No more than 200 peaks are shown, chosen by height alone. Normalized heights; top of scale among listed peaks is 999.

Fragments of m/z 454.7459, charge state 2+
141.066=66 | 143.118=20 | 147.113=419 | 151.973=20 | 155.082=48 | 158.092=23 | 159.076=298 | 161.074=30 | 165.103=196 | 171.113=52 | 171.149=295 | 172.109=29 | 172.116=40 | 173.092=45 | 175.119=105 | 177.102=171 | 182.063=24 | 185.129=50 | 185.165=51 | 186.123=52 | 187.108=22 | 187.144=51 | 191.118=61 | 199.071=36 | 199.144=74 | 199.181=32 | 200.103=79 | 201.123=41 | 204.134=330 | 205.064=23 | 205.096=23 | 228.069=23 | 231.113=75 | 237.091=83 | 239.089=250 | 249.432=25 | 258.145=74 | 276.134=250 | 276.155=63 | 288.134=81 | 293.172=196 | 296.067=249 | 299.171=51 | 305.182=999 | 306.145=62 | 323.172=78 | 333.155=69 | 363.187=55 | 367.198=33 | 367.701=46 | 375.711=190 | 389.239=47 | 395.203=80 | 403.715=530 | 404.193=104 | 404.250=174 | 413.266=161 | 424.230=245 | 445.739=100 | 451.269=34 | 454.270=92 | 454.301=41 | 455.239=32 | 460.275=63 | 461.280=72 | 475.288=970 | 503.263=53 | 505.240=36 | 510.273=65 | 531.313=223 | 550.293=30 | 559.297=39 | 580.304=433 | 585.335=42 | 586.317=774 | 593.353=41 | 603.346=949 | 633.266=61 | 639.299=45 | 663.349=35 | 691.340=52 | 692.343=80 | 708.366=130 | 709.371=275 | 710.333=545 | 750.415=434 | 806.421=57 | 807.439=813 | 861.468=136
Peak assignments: 147.113 y(1) +K, 204.134 y(2) +G, 305.182 y(3) +T, 404.250 y(4) +V, 475.288 y(5) +A, 603.346 y(6) +Q, 750.415 y(7) +F, 375.711 y(7)++, 807.439 y(8) +G, 159.076 b(2) +TG, 306.145 b(3) +F, 505.240 b(5) +QA, 186.123 y(2)-H2O, 187.108 y(2)-NH3, 585.335 y(6)-H2O, 586.317 y(6)-NH3, 293.172 y(6)-H2O++, 367.198 y(7)-NH3++, 141.066 b(2)-H2O, 288.134 b(3)-H2O, 445.739 prec-H2O++, 143.118 int. AV-CO, 171.113 int. AV, 172.109 int. QA-CO, 177.102 int. GF-CO, 200.103 int. QA, 201.123 int. VT, 205.096 int. GF, 258.145 int. VTG, 276.134 int. FQ, 299.171 int. QAV, 333.155 int. GFQ, 404.193 int. GFQA
Top hit: TGFQAVTGK (0.99)
Modified residues: none
Calculated monoisotopic mass: 907.4763 Da
Bonds covered: 8 of 8
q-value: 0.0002
Protein match: Eukaryotic translation initiation factor 2 subunit 2 (Eif2s2, Q99L45)
Location: 314-322
Species: Mus musculus

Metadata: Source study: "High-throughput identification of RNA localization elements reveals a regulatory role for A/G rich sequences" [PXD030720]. The biological material was derived from Mus musculus. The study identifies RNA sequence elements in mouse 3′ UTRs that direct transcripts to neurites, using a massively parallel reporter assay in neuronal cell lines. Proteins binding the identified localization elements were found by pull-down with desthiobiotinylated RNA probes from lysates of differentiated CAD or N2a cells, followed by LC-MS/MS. The sample: material: RNA pull-down eluate from differentiated neuronal cell lysate; extract: desthiobiotinylated RNA affinity purification. Digested with trypsin. Acquisition was done on Q Exactive HF. Fragments with a clear isotope pattern were recalculated as singly charged ions.